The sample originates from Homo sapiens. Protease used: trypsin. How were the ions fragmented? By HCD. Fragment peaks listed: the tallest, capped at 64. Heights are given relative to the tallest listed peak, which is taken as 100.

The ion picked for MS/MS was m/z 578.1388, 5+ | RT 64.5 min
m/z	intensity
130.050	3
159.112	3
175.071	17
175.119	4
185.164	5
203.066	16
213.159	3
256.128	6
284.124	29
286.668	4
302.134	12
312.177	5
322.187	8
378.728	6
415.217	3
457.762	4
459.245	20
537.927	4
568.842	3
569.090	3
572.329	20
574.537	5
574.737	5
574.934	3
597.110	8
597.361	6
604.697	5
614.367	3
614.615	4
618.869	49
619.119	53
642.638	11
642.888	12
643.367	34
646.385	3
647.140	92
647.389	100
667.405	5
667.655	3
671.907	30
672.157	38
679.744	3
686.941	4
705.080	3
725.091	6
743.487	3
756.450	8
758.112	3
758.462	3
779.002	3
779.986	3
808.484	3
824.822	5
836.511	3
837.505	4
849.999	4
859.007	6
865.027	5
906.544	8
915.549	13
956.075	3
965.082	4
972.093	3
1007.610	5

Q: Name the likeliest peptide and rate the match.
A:
  DSVLSLVHVKGRVLVALADGTLAIFHR 99%

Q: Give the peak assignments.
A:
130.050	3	none
159.112	3	none
175.071	17	a2+
175.119	4	y1+
185.164	5	none
203.066	16	b2+
213.159	3	none
256.128	6	none
284.124	29	b3-H2O+
286.668	4	y4++
302.134	12	b3+
312.177	5	y2+
322.187	8	y5++
378.728	6	y6++
415.217	3	b4+
457.762	4	y8++
459.245	20	y3+
537.927	4	none
568.842	3	none
569.090	3	none
572.329	20	y4+
574.537	5	precursor-H2O^5
574.737	5	precursor-NH3^5
574.934	3	precursor-NH3^5 13C
597.110	8	none
597.361	6	none
604.697	5	none
614.367	3	none
614.615	4	none
618.869	49	none
619.119	53	none
642.638	11	none
642.888	12	none
643.367	34	y5+
646.385	3	none
647.140	92	none
647.389	100	none
667.405	5	none
667.655	3	none
671.907	30	none
672.157	38	none
679.744	3	none
686.941	4	none
705.080	3	none
725.091	6	y20+++
743.487	3	none
756.450	8	y6+
758.112	3	y21+++
758.462	3	none
779.002	3	none
779.986	3	none
808.484	3	none
824.822	5	y23+++
836.511	3	none
837.505	4	b16++
849.999	4	none
859.007	6	none
865.027	5	none
906.544	8	none
915.549	13	none
956.075	3	none
965.082	4	none
972.093	3	none
1007.610	5	none

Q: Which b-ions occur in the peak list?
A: b2, b3, b4 and b16.